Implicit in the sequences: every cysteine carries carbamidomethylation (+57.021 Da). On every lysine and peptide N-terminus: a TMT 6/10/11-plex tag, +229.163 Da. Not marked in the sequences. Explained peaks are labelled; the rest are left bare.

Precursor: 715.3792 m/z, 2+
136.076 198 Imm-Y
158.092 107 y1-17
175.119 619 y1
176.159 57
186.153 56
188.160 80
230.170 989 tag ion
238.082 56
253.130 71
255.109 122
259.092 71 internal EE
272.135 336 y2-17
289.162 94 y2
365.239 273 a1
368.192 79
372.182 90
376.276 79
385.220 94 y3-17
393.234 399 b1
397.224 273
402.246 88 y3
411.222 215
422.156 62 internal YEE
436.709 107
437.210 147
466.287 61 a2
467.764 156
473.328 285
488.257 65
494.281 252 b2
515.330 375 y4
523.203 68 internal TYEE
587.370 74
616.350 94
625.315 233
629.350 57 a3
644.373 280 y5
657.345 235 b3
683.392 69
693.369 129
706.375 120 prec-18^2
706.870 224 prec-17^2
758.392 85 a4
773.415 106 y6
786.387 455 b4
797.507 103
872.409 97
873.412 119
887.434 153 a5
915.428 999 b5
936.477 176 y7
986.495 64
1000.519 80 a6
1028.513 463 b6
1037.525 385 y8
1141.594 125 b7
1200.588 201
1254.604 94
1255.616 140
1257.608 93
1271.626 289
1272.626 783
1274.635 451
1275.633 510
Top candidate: YTYEELLNR
Confidence: near certain
PTMs: only the fixed ones
Calculated monoisotopic mass: 1428.7452 Da
Explained intensity: 59%
Cleavages seen: 8 of 8
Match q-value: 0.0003
Cleavage: one end was not made by the enzyme
Order not fixed by the main ion series: none

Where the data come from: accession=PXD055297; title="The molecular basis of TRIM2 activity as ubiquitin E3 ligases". Species listed for the study: Homo sapiens and Mus musculus. The sample: method: TMT isobaric labelling, high pH reversed-phase fractionation, nanoLC-MS/MS DDA; fraction: fraction 10. Protease for the digest: trypsin. Note that fragmentation was by HCD.